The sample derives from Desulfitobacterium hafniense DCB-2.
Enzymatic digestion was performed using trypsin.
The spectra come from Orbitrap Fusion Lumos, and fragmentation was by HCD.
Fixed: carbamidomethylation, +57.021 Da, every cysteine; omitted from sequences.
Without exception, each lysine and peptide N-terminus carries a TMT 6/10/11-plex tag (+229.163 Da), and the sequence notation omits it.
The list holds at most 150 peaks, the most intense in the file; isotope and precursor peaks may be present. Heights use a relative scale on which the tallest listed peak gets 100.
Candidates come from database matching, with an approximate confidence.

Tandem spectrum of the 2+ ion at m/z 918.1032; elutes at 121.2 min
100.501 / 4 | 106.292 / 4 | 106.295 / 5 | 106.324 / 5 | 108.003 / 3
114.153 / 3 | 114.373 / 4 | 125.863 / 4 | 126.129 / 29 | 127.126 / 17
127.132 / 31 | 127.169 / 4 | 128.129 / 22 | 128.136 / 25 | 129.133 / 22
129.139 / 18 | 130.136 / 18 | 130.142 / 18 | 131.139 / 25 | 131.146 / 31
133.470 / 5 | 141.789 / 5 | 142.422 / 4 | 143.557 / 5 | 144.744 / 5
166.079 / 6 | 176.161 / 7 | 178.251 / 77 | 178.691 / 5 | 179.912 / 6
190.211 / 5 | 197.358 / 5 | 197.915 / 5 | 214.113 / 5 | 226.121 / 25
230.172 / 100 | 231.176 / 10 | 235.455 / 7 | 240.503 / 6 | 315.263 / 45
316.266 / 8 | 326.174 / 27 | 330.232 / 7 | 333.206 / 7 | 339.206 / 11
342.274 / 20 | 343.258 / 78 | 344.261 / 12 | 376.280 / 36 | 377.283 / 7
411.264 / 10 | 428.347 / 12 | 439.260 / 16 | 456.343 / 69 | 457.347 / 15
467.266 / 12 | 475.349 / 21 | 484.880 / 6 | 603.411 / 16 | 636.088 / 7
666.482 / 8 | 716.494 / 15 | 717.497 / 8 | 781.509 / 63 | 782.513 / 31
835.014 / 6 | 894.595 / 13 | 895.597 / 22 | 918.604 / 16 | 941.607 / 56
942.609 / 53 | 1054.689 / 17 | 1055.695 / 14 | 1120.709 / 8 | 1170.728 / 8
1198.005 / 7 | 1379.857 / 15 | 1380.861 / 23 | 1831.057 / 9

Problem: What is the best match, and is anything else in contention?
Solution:
1. ILPLDIPQLQVK	99%

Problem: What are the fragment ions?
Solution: 230.17 [whole tag]; 343.26 [b1]; 456.34 [b2]; 781.51 [b5]; 941.61 [y6]; 942.61 [y6 13C]; 315.26 [a1]; 376.28 [y1]; 782.51 [b5 13C]; 127.13 [reporter]; 131.15 [reporter]; 126.13 [reporter]; 326.17 [PLD internal]; 226.12 [PQ internal]; 131.14 [reporter]; 128.14 [reporter]; 1380.86 [y10 13C]; 129.13 [reporter]; 128.13 [reporter]; 475.35 [y2]; 129.14 [reporter]; 130.14 [reporter]; 130.14 [reporter]; 1054.69 [y7]; 127.13 [reporter]; 603.41 [y3]; 439.26 [LPLD internal]; 457.35 [b2 13C]; 1379.86 [y10]; 716.49 [y4]; 1055.70 [y7 13C]; 894.60 [b6]; 428.35 [a2]; 467.27 [PQLQ internal]; 344.26 [b1 13C]; 339.21 [IPQ internal]; 231.18 [whole tag 13C]; 717.50 [y4 13C]; 316.27 [a1 13C]; 666.48 [b4]; 377.28 [y1 13C]

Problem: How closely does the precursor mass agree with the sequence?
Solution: Error +12.0 ppm vs. calculated m/z 918.0922.

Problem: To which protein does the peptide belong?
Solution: UDP-N-acetylmuramoyl-L-alanyl-D-glutamate--2,6-diaminopimelate ligase (murE, B8FT61), residues 76 to 87.

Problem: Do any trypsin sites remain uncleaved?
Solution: There are none.

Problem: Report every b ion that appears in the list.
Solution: b1, b2, b4, b5 and b6.